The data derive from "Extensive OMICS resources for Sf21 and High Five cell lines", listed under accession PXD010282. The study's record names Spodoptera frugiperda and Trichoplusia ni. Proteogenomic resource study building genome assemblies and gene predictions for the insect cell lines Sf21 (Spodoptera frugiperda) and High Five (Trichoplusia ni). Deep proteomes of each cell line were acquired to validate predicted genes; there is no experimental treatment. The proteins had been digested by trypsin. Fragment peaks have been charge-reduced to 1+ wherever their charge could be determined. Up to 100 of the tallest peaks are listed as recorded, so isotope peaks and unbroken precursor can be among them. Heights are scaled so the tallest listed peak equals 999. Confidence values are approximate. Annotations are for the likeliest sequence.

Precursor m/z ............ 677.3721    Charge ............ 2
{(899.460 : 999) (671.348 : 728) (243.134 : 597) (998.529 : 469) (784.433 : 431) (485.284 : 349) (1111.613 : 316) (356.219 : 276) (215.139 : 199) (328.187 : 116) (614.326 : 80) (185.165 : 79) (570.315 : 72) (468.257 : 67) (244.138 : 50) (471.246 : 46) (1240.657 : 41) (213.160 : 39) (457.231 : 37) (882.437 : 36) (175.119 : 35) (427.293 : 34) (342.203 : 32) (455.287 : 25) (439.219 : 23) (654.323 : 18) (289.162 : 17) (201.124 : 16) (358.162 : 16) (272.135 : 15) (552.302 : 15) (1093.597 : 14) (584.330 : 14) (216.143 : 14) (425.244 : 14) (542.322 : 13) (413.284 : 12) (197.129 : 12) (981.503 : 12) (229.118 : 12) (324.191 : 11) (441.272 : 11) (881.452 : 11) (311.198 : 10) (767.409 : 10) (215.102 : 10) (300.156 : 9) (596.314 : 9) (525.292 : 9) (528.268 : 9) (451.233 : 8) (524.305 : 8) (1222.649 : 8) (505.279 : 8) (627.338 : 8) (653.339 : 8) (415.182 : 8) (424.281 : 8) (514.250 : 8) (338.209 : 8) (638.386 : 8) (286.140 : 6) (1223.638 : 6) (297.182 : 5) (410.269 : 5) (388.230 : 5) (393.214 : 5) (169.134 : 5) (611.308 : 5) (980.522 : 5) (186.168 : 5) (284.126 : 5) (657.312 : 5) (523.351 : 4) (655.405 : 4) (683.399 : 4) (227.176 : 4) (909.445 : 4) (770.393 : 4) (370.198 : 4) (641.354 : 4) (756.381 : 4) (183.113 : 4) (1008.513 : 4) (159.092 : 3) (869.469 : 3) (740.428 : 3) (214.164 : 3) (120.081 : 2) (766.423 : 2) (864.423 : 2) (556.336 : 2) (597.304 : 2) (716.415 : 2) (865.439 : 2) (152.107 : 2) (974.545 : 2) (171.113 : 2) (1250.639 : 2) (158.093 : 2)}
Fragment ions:
m/z 175.119: y1
m/z 289.162: y2
m/z 388.230: y3
m/z 485.284: y4
m/z 614.326: y5
m/z 671.348: y6
m/z 784.433: y7
m/z 899.460: y8
m/z 998.529: y9
m/z 1111.613: y10
m/z 1240.657: y11
m/z 243.134: b2
m/z 356.219: b3
m/z 455.287: b4
m/z 570.315: b5
m/z 683.399: b6
m/z 740.428: b7
m/z 869.469: b8
m/z 158.093: y1-NH3
m/z 272.135: y2-NH3
m/z 468.257: y4-NH3
m/z 596.314: y5-H2O
m/z 597.304: y5-NH3
m/z 653.339: y6-H2O
m/z 654.323: y6-NH3
m/z 766.423: y7-H2O
m/z 767.409: y7-NH3
m/z 881.452: y8-H2O
m/z 882.437: y8-NH3
m/z 980.522: y9-H2O
m/z 981.503: y9-NH3
m/z 1093.597: y10-H2O
m/z 1222.649: y11-H2O
m/z 338.209: b3-H2O
m/z 552.302: b5-H2O
m/z 215.139: a2
m/z 427.293: a4
m/z 542.322: a5
m/z 655.405: a6
m/z 169.134: int PV-CO
m/z 171.113: int IG
m/z 185.165: int LV-CO
m/z 197.129: int PV
m/z 201.124: int DI-CO
m/z 213.160: int LV
m/z 215.102: int VD
m/z 229.118: int DI
m/z 284.126: int GEP
m/z 286.140: int DIG
m/z 300.156: int IGE
m/z 324.191: int ELV-H2O
m/z 328.187: int LVD
m/z 342.203: int ELV
m/z 415.182: int DIGE
m/z 441.272: int LVDI
m/z 457.231: int ELVD
m/z 186.168: int LV-CO isotope
m/z 214.164: int LV isotope
m/z 216.143: a2 isotope
m/z 244.138: b2 isotope
Best match: LELVDIGEPVNR, probability 99%
Formula: C59H100N16O20 | Calculated mass: 1352.7300 Da | Intensity explained: 95% | Bonds covered: 11 of 11 | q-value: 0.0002 | Measured neutral mass: 1352.730 Da | Order taken from the database: none